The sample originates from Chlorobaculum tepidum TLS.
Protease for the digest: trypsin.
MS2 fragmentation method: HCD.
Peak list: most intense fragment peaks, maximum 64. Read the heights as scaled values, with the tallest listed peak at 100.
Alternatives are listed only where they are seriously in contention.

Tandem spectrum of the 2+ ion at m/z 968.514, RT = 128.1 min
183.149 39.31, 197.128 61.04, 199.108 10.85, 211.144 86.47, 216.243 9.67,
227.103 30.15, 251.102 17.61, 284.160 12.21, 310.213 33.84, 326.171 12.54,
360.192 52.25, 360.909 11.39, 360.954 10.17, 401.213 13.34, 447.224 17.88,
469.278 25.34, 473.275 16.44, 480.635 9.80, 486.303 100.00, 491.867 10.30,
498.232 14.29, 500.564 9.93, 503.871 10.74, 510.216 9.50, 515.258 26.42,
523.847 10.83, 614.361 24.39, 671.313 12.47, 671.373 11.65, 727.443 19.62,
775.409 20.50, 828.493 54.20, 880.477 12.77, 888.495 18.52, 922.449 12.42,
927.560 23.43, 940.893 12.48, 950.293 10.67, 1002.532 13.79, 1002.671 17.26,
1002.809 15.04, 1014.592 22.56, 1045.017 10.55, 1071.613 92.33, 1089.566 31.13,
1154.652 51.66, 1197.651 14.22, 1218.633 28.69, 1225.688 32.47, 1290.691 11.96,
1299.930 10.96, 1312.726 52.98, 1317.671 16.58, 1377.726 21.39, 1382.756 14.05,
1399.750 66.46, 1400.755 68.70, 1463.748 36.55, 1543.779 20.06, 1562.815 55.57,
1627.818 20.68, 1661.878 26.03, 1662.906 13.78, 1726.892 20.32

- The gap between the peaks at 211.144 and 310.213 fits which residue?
  With a residue mass of 99.068, valine (V) matches the gap of 99.069.

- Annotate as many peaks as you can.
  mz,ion
183.15,a2
211.14,b2
310.21,b3
360.19,PVY internal
447.22,PVYS internal
469.28,y4-NH3
473.28,b4
486.30,y4
614.36,y5
727.44,y6
828.49,y7
927.56,y8
1014.59,y9
1071.61,y10
1154.65,y11-CH4SO
1225.69,y12-CH4SO
1312.73,y13-CH4SO
1399.75,y14-CH4SO
1400.76,y14-CH4SO M+1
1463.75,y14
1562.82,y15-CH4SO
1661.88,y16-CH4SO

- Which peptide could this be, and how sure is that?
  {"IPVYSSAM[Oxidation]GSVTLQPTLR": "confident"}
Probably mixed in: DYDPEVESNIFINPER, 2+, precursor 968.95. Ions: y3 401.21, y4 515.26, y6 775.41, y7 888.50, y8 1002.53, y9 1089.57, y11 1317.67, y13 1543.78